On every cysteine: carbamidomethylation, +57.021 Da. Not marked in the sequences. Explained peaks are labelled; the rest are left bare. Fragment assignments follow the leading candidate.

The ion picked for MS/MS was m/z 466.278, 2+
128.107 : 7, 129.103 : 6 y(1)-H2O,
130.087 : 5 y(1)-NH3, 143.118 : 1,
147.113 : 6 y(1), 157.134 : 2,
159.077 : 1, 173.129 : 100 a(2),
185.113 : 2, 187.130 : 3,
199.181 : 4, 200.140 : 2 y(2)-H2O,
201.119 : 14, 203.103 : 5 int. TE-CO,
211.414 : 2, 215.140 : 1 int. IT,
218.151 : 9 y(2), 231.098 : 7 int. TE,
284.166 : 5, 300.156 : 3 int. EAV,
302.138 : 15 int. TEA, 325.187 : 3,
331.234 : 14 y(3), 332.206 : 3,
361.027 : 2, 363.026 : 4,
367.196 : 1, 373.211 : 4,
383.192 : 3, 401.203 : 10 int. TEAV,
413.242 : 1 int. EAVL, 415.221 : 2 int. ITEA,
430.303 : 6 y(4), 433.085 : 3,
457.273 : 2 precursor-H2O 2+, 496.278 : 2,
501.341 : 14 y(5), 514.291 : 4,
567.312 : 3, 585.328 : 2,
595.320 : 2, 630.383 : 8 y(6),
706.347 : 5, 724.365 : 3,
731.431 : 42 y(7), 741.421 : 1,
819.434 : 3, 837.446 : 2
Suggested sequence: SITEAVLAK
Posterior probability: 0.99
Formula: C41H74N10O14; Source protein: Cytochrome b (petB, Q57BX5); Residues: 406-414; Species: Brucella abortus; Peptide ends: one end was not made by the enzyme; Residues whose order the peaks leave open: S1-I2

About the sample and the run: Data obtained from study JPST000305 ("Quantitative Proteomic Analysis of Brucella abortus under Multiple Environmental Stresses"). The sample material stems from Brucella abortus. Experimental condition: strain: 104-M; material: cells. The digestion used trypsin. Instrument: Q Exactive.